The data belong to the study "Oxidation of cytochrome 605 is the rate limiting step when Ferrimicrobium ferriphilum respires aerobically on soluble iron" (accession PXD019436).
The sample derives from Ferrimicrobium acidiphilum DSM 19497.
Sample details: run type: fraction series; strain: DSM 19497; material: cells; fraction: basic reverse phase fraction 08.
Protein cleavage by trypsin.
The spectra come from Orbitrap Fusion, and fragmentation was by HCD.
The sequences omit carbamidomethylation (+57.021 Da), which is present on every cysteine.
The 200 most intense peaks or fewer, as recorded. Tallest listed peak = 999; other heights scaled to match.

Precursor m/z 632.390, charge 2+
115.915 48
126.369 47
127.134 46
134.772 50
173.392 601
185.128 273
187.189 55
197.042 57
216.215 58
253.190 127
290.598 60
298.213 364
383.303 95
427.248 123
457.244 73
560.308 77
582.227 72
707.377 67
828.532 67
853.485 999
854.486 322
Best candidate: LALIPLSVYFK
P(correct): 0.90
Alternative assignments: -
Formula: C64H102N12O14
Share of listed intensity explained: 62%
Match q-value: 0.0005
Order not fixed by the main ion series: L1-A2, P5-V8, Y9-K11
Peak identities:
m/z 185.128: b2
m/z 298.213: b3
m/z 427.248: y7²⁺
m/z 457.244: y3
m/z 560.308: int PLSVY
m/z 707.377: int PLSVYF
m/z 853.485: y7
m/z 854.486: y7 iso1